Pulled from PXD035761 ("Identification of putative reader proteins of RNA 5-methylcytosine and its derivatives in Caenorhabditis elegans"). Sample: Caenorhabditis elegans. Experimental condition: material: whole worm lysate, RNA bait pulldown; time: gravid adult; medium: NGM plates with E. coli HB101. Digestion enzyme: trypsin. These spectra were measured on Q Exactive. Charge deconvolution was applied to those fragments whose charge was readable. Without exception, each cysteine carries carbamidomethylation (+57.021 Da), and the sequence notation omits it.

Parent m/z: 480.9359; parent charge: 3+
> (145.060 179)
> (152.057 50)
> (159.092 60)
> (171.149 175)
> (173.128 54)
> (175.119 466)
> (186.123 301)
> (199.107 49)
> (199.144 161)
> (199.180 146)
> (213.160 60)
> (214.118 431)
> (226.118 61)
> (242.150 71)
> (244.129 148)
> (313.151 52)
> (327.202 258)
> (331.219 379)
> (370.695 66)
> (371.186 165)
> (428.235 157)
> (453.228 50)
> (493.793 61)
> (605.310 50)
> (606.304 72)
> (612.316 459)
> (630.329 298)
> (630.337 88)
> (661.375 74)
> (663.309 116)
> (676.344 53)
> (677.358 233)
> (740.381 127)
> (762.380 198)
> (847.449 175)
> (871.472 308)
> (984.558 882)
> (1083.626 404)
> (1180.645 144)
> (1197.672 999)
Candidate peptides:
* SGVNVLIQPSN(+0.98)RR	good, 95%
Modified residues: deamidation on N11 | Theoretical neutral mass: 1439.7845 Da | Precursor error: +1.0 ppm | Share of listed intensity explained: 77% | Source protein: Saccharopine dehydrogenase (aass-1, U4PFH6) | Residues: 59-71 | Neutral mass: 1439.786 Da
Assigned peaks:
- b2, 145.060
- y1, 175.119
- internal-VN-CO, 186.123
- internal-VL, 213.160
- internal-VN, 214.118
- b3-H2O, 226.118
- internal-IQ, 242.150
- b3, 244.129
- internal-QPS, 313.151
- internal-NVL, 327.202
- y2, 331.219
- y6-H2O²⁺, 370.695
- y6-NH3²⁺, 371.186
- y3-H2O, 428.235
- y5-H2O, 612.316
- y5, 630.329
- y6-H2O, 740.381
- y7, 871.472
- y8, 984.558
- y9, 1083.626
- y10-NH3, 1180.645
- y10, 1197.672